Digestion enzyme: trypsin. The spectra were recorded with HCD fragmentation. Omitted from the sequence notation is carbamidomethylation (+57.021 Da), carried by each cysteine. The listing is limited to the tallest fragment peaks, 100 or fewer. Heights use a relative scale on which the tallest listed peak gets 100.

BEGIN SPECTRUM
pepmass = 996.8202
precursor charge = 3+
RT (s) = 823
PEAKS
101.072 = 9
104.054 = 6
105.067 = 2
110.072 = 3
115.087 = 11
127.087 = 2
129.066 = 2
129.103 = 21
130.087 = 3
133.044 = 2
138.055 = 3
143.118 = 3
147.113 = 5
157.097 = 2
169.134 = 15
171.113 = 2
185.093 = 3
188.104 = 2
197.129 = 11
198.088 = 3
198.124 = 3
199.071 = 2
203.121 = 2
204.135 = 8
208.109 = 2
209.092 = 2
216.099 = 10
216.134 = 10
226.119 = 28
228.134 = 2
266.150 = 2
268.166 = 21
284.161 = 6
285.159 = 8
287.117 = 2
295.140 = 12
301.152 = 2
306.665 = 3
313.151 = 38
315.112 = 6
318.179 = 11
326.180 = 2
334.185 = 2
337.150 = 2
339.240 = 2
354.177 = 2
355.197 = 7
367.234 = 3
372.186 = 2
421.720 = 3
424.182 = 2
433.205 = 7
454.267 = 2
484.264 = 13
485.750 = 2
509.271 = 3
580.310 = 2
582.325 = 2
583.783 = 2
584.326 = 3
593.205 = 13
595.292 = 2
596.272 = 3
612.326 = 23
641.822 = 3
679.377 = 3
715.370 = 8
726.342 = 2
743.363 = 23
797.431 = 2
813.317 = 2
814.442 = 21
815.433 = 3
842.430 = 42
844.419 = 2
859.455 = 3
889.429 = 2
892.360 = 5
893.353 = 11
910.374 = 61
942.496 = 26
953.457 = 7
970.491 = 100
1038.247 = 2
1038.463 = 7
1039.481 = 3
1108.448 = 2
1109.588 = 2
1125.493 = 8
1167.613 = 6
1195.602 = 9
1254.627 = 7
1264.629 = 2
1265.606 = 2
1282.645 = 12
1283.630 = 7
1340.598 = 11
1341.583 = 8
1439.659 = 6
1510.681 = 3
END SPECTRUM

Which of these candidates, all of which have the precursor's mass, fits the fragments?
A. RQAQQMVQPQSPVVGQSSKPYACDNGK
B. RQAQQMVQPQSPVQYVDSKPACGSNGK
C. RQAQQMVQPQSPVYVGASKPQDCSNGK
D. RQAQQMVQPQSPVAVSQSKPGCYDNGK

D, i.e. RQAQQMVQPQSPVAVSQSKPGCYDNGK.

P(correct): 99%
Annotated peaks: 101.07 -> imm(Q) | 104.05 -> imm(M) | 129.10 -> y1-H2O | 130.09 -> y1-NH3 | 133.04 -> imm(C(cam)) | 143.12 -> internal VA-CO | 147.11 -> y1 | 157.10 -> internal SP-CO | 169.13 -> internal PV-CO | 171.11 -> internal VA | 185.09 -> internal SP | 188.10 -> internal QS-CO | 197.13 -> internal PV | 198.09 -> internal QS-H2O | 198.12 -> internal QP-CO | 204.14 -> y2 | 216.10 -> internal QS | 216.13 -> internal SK | 226.12 -> internal QP | 228.13 -> internal VQ | 266.15 -> internal SPV-H2O | 268.17 -> internal PVA | 284.16 -> internal SPV | 295.14 -> internal PQS-H2O | 301.15 -> y3-NH3 | 306.67 -> b5++ | 313.15 -> internal PQS | 315.11 -> internal PGC | 318.18 -> y3 | 354.18 -> internal QPQ | 355.20 -> internal SPVA | 367.23 -> internal PVAV | 372.19 -> b6++ | 421.72 -> b7++ | 433.21 -> y4 | 454.27 -> internal PVAVS | 484.26 -> b4 | 485.75 -> b8++ | 509.27 -> internal PQSPV | 580.31 -> internal PQSPVA | 582.33 -> internal PVAVSQ | 584.33 -> a5 | 593.21 -> internal PGCYD | 595.29 -> b5-NH3 | 596.27 -> y5 | 612.33 -> b5 | 641.82 -> b11++ | 715.37 -> a6 | 726.34 -> b6-NH3 | 743.36 -> b6 | 813.32 -> y7 | 814.44 -> a7 | 842.43 -> b7 | 859.46 -> b16-H2O++ | 892.36 -> y8-H2O | 893.35 -> y8-NH3 | 910.37 -> y8 | 942.50 -> a8 | 953.46 -> b8-NH3 | 970.49 -> b8 | 1038.46 -> y9 | 1125.49 -> y10 | 1167.61 -> a10 | 1195.60 -> b10 | 1264.63 -> b11-H2O | 1265.61 -> b11-NH3 | 1282.65 -> b11 | 1340.60 -> y12 | 1439.66 -> y13